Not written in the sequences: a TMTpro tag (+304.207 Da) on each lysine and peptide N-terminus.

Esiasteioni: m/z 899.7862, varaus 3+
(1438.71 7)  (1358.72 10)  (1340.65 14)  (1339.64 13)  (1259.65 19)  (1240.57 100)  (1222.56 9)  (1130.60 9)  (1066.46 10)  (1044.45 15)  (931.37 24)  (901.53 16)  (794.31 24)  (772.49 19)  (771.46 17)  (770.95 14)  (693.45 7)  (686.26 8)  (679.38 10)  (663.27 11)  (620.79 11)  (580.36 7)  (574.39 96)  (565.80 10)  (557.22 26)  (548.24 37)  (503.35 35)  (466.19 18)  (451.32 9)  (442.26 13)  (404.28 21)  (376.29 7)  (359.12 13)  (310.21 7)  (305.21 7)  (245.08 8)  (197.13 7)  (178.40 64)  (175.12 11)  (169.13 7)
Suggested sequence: VVAPTENDEVVPVLHMDGSNDR
Reliability: 0.99
Mods: only the fixed ones; Theoretical neutral mass: 2696.3400 Da; Precursor error: -1.2 ppm; Intensity explained: 79%
Explained peaks: 1240.57 is y11; 574.39 is b3; 548.24 is y5; 503.35 is b2; 557.22 is int. PTEND; 794.31 is y7; 931.37 is y8; 404.28 is b1; 772.49 is b5; 1259.65 is b9; 466.19 is y8²⁺; 901.53 is b6; 1044.45 is y9; 1340.65 is y12 M+1; 359.12 is int. END; 1339.64 is y12; 620.79 is y11²⁺; 663.27 is y6; 175.12 is y1; 1358.72 is b10; 1222.56 is y11-H2O; 1130.60 is b8; 686.26 is int. PTENDE; 245.08 is int. DE; 169.13 is int. VP-CO; 310.21 is int. PVL; 1438.71 is y13; 197.13 is int. VP; 376.29 is a1; 305.21 is whole tag

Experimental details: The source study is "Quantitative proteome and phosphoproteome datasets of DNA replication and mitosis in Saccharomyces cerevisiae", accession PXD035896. Origin (species): Saccharomyces cerevisiae. Recorded for this sample: strain: W303; material: cells; genotype: wild type; medium: YEPD (yeast extract, peptone, glucose); method: TMT isobaric labelling. Proteolysis was carried out with trypsin. Fragmented using HCD.